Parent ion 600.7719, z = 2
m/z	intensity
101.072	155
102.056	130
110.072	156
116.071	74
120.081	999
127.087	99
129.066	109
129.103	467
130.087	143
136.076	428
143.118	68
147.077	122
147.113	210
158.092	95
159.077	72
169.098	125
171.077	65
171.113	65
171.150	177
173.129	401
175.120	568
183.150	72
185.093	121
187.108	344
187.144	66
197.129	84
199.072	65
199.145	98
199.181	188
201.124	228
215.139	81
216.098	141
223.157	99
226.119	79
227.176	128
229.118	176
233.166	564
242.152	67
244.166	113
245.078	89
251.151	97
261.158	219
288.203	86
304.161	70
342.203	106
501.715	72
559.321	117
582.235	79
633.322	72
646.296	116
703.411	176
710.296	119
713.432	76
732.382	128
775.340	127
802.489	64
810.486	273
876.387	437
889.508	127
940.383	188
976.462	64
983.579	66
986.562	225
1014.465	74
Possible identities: {"FLTEQM[Oxidation]MER": "60%", "FLTEQMM[Oxidation]ER": "35%"}
Species: Homo sapiens
Marked peaks (best match): 101.072 = immonium Q, 102.056 = immonium E, 120.081 = immonium F, 158.092 = y1-NH3, 175.120 = y1, 233.166 = a2, 261.158 = b2, 304.161 = y2, 582.235 = y4, 646.296 = y5-CH4SO, 710.296 = y5, 775.340 = y6-CH4SO, 876.387 = y7-CH4SO, 940.383 = y7

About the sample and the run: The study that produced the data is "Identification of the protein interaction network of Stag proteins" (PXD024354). Sampled organism(s): Homo sapiens. Experimental condition: strain: HCT116 RAD21-mAID-mClover OsTIR1; material: chromatin-bound protein immunoprecipitate. enzyme=trypsin. Tandem mass spectra were obtained on Q Exactive. Where isotope peaks gave a fragment's charge, it was converted to its singly charged m/z.